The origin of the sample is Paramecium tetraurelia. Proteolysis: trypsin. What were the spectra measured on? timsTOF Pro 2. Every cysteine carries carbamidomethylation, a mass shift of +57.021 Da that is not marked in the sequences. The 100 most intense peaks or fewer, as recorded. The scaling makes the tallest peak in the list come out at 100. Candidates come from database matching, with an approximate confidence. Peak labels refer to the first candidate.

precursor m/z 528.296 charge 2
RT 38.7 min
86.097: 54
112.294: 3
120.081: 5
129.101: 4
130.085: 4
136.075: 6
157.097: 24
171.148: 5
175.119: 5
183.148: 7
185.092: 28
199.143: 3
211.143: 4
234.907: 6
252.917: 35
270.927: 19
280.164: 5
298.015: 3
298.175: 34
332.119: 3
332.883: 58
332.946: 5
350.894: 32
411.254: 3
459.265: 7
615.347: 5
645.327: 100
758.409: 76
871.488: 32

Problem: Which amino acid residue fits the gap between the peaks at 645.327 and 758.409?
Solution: Gap: 113.082 | Match: leucine or isoleucine (L/I) | Residue mass: 113.084

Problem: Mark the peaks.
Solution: [(86.097, "Imm-L/I"), (157.097, "a2"), (175.119, "y1"), (183.148, "int. PL-CO"), (185.092, "b2"), (211.143, "int. PL"), (280.164, "b3-H2O"), (298.175, "b3"), (411.254, "b4"), (459.265, "y4"), (645.327, "y6"), (758.409, "y7"), (871.488, "y8")]

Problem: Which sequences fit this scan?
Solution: SPLLGEGNLR [0.99]